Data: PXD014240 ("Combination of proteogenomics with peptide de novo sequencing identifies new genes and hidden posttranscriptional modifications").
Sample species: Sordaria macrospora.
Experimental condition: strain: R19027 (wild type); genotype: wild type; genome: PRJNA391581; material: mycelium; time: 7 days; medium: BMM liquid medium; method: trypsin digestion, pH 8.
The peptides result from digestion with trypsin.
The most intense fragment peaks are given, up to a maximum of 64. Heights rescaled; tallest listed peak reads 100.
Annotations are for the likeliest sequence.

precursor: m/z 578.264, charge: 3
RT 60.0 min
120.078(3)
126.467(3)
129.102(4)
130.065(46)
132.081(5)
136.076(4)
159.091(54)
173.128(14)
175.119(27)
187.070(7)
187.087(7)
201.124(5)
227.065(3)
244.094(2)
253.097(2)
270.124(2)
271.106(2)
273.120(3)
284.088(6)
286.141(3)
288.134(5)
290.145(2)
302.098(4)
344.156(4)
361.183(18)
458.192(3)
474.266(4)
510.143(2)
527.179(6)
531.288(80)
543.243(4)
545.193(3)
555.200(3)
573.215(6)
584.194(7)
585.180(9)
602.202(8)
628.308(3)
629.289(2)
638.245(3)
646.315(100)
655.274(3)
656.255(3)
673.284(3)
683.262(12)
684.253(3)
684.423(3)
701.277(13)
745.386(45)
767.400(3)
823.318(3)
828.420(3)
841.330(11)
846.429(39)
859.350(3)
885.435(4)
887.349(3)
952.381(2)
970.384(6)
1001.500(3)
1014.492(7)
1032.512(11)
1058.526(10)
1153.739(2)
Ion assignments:
- imm(W), 159.091
- TV-CO internal, 173.128
- y1, 175.119
- GE internal, 187.070
- TV internal, 201.124
- b2-NH3, 227.065
- b2, 244.094
- WT-H2O internal, 270.124
- a3, 273.120
- b3-NH3, 284.088
- DGL internal, 286.141
- WT internal, 288.134
- y2, 290.145
- DGE internal, 302.098
- y3-NH3, 344.156
- y3, 361.183
- y4, 474.266
- b5-H2O, 527.179
- y5, 531.288
- b5, 545.193
- b6-H2O, 584.194
- b6-NH3, 585.180
- b6, 602.202
- y6-H2O, 628.308
- y6-NH3, 629.289
- y6, 646.315
- b7-H2O, 683.262
- b7-NH3, 684.253
- b7, 701.277
- y7, 745.386
- y8-H2O, 828.420
- y8, 846.429
- b8, 887.349
- b9-H2O, 970.384
- y9-H2O, 1014.492
- y9, 1032.512
Leading candidate: QDGEDGVWTVDGLADR (99%)
Modified residues: none
Molecular formula: C72H109N21O29
Calculated mass: 1731.7700 Da
Cleavages seen: 12 of 15
Protein: Ribose-5-phosphate isomerase (SMACR_12866, A0A8S8ZPQ9)
Protein positions: 326-341
Protein's organism: Sordaria macrospora
Residues the ladder does not order: Q1-D2, G3-D5